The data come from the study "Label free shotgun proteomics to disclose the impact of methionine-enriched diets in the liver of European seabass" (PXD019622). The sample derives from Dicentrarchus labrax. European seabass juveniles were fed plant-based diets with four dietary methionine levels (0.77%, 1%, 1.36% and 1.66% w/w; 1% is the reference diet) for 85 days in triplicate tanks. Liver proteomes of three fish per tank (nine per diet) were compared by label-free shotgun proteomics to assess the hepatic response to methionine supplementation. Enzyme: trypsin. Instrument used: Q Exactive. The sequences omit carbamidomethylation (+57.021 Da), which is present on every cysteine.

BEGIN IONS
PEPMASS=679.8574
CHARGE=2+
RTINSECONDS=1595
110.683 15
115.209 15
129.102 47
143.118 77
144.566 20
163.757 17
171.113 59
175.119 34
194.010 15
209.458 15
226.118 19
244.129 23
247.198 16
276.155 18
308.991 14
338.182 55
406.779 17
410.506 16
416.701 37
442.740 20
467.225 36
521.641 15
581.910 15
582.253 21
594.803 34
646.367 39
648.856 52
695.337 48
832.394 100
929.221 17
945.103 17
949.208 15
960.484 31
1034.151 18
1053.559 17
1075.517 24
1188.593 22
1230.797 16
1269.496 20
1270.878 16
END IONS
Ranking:
* AVIDKHIDEYR, probability 0.99
Calculated monoisotopic mass: 1357.6990 Da; Error: +0.9 ppm; Bonds covered: 9 of 10; From protein: Apolipoprotein A-I (LOC127362115, A0A8P4GDQ8); Position in protein: 126-136; Observed mass: 1357.700 Da; Stretches of unproven order: A1-V2
Interpreted peaks:
| m/z | ion |
|---|---|
| 175.119 | y1 |
| 338.182 | y2 |
| 467.225 | y3 |
| 582.253 | y4 |
| 695.337 | y5 |
| 832.394 | y6 |
| 416.701 | y6++ |
| 960.484 | y7 |
| 1075.517 | y8 |
| 1188.593 | y9 |
| 594.803 | y9++ |
| 171.113 | b2 |
| 646.367 | b6-H2O |
| 143.118 | a2 |
| 244.129 | int DK |